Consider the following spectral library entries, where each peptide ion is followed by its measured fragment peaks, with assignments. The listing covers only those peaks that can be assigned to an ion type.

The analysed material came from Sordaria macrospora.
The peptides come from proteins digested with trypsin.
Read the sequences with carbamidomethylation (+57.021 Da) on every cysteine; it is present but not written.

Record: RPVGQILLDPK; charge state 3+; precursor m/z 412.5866
[86.094]=66 [immonium L/I]
[101.071]=4 [immonium Q]
[101.107]=2 [immonium K]
[129.102]=11 [y1-H2O]
[130.086]=2 [y1-NH3]
[147.113]=9 [y1]
[169.133]=2 [int PV-CO]
[186.087]=4 [int GQ]
[197.128]=3 [int PV]
[199.180]=8 [int IL-CO]
[226.154]=14 [y2-H2O]
[227.176]=5 [int IL]
[229.118]=2 [int LD]
[244.165]=100 [y2]
[254.161]=11 [b2]
[269.658]=2 [b5 2+]
[325.233]=1 [a3]
[342.204]=4 [int LLD]
[353.228]=10 [b3]
[359.192]=6 [y3]
[382.253]=2 [a4]
[410.251]=14 [b4]
[472.276]=13 [y4]
[510.314]=13 [a5]
[538.309]=66 [b5]
[585.360]=24 [y5]
[623.401]=20 [a6]
[634.366]=6 [b6-NH3]
[651.392]=29 [b6]
[698.444]=7 [y6]
[747.445]=1 [b7-NH3]
[764.470]=5 [b7]
ID confidence: very strong

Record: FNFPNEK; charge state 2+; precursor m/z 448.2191
[70.064]=4 [immonium P]
[84.081]=2 [immonium K-NH3]
[120.081]=100 [immonium F]
[129.103]=4 [y1-H2O]
[130.086]=1 [y1-NH3]
[147.113]=4 [y1]
[212.103]=4 [int PN]
[234.124]=7 [a2]
[245.092]=11 [b2-NH3]
[245.126]=1 [int FP]
[258.145]=3 [y2-H2O]
[262.118]=26 [b2]
[276.155]=5 [y2]
[341.144]=8 [int PNE]
[373.171]=2 [y3-NH3]
[390.198]=6 [y3]
[469.238]=3 [y4-H2O]
[470.224]=3 [y4-NH3]
[487.251]=41 [y4]
[488.211]=1 [int FPNE]
[616.308]=4 [y5-H2O]
[634.321]=19 [y5]
[731.336]=9 [y6-NH3]
[748.364]=5 [y6]
ID confidence: very strong

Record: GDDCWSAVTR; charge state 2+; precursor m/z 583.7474
[133.043]=13 [immonium C(cam)]
[145.061]=6 [a2]
[173.056]=14 [b2]
[175.119]=21 [y1]
[276.167]=19 [y2]
[288.083]=15 [b3]
[375.235]=14 [y3]
[446.273]=22 [y4]
[448.111]=6 [b4]
[533.306]=100 [y5]
[719.385]=73 [y6]
[879.420]=15 [y7]
ID confidence: very strong

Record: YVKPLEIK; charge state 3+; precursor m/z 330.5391
[70.064]=21 [immonium P]
[72.081]=43 [immonium V]
[84.081]=29 [immonium K-NH3]
[86.097]=22 [immonium L/I]
[102.055]=2 [immonium E]
[129.102]=100 [y1-H2O]
[130.086]=9 [y1-NH3]
[136.076]=99 [immonium Y]
[147.112]=14 [y1]
[183.149]=6 [int PL-CO]
[211.144]=8 [int PL]
[228.170]=4 [int VK]
[235.143]=15 [a2]
[243.133]=2 [int LE]
[260.197]=11 [y2]
[340.186]=19 [int PLE]
[364.237]=2 [y6 2+]
[371.226]=10 [y3-H2O]
[374.211]=1 [b3-NH3]
[389.234]=4 [y3]
[453.269]=6 [int PLEI]
[468.279]=2 [int KPLE]
[471.263]=1 [b4-NH3]
[502.324]=2 [y4]
[599.377]=47 [y5]
ID confidence: very strong

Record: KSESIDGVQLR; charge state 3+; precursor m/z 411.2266
[86.096]=48 [immonium L/I]
[88.040]=12 [immonium D]
[101.071]=6 [immonium Q]
[102.055]=2 [immonium E]
[129.103]=27 [int GV-CO]
[157.097]=3 [int GV]
[173.055]=2 [int DG]
[175.119]=27 [y1]
[216.135]=3 [b2]
[217.082]=2 [int SE]
[271.177]=3 [y2-NH3]
[285.155]=3 [int GVQ]
[286.104]=3 [int SES-H2O]
[288.203]=21 [y2]
[304.114]=3 [int SES]
[327.165]=2 [b3-H2O]
[345.177]=5 [b3]
[398.250]=14 [y3-H2O]
[399.237]=19 [y3-NH3]
[414.197]=19 [b4-H2O]
[416.261]=100 [y3]
[432.209]=22 [b4]
[515.332]=7 [y4]
[517.300]=9 [a5]
[527.283]=10 [b5-H2O]
[545.293]=24 [b5]
[572.351]=34 [y5]
[642.309]=5 [b6-H2O]
[660.318]=5 [b6]
[669.367]=5 [y6-H2O]
[687.379]=28 [y6]
[699.326]=5 [b7-H2O]
[717.342]=17 [b7]
ID confidence: very strong